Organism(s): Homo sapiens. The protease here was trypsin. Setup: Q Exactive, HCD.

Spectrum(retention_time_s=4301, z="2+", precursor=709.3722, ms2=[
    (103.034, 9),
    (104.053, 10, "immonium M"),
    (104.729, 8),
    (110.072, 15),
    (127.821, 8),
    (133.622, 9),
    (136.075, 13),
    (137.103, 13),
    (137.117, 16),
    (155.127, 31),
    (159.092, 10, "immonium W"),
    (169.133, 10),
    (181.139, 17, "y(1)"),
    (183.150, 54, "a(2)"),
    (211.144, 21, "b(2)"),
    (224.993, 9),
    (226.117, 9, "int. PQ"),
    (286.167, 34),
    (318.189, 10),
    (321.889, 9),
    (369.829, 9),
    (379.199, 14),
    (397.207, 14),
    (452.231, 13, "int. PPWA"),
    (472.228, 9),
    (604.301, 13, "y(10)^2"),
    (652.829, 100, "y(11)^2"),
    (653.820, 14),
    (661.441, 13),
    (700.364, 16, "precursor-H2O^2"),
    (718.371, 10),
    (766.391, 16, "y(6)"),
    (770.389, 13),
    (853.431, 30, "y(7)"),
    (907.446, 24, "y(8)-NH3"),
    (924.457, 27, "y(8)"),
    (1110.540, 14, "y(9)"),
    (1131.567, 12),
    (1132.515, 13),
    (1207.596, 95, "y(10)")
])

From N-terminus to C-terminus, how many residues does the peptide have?
The peptide is 12 residues long.

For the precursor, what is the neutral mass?
1416.730 Da = 2 × (m/z − 1.00728).

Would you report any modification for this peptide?
Affirmative: a heavy SILAC label on R12.

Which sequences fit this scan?
1. LPPWASPQTMQR(+6.02) (confidence 99%)

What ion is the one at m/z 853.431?
m/z 853.431: y(7), the last 7 residues (SPQTMQR), charge 1+.